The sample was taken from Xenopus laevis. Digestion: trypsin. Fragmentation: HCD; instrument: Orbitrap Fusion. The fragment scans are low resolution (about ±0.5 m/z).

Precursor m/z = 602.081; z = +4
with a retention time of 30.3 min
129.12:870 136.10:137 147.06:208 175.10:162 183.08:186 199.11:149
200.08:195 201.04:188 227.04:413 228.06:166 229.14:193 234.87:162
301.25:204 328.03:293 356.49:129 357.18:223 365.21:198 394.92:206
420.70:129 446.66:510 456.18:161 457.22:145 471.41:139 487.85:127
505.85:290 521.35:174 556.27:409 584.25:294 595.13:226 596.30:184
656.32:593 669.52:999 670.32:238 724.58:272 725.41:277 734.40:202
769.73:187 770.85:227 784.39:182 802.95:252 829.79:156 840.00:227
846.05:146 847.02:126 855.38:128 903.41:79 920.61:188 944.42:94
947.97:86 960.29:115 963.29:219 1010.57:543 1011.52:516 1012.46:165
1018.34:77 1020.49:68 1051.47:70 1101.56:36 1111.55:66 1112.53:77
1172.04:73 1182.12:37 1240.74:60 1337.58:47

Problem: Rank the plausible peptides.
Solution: VKEVQQQVEPETPEKPLTAVR
Assignment confidence: firm

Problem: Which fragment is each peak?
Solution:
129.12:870[n/a] 136.10:137[n/a] 147.06:208[n/a] 175.10:162[y1] 183.08:186[n/a] 199.11:149[n/a]
200.08:195[a2] 201.04:188[n/a] 227.04:413[n/a] 228.06:166[n/a] 229.14:193[n/a] 234.87:162[n/a]
301.25:204[n/a] 328.03:293[n/a] 356.49:129[n/a] 357.18:223[b3] 365.21:198[n/a] 394.92:206[n/a]
420.70:129[b7 2+] 446.66:510[y12 3+] 456.18:161[b4] 457.22:145[n/a] 471.41:139[n/a] 487.85:127[n/a]
505.85:290[y9 2+] 521.35:174[n/a] 556.27:409[y10 2+] 584.25:294[b5] 595.13:226[n/a] 596.30:184[n/a]
656.32:593[y6] 669.52:999[y12 2+] 670.32:238[n/a] 724.58:272[n/a] 725.41:277[n/a] 734.40:202[n/a]
769.73:187[n/a] 770.85:227[n/a] 784.39:182[y7] 802.95:252[n/a] 829.79:156[n/a] 840.00:227[n/a]
846.05:146[n/a] 847.02:126[n/a] 855.38:128[n/a] 903.41:79[n/a] 920.61:188[n/a] 944.42:94[n/a]
947.97:86[n/a] 960.29:115[n/a] 963.29:219[n/a] 1010.57:543[y9] 1011.52:516[n/a] 1012.46:165[n/a]
1018.34:77[n/a] 1020.49:68[n/a] 1051.47:70[b9-NH3] 1101.56:36[n/a] 1111.55:66[y10] 1112.53:77[n/a]
1172.04:73[n/a] 1182.12:37[n/a] 1240.74:60[y11] 1337.58:47[y12]

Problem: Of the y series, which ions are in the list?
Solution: y1, y6, y7, y9, y10, y11 and y12.

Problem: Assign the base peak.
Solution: At m/z 669.52: y12 2+, corresponding to the last 12 residues (PETPEKPLTAVR), charge 2+.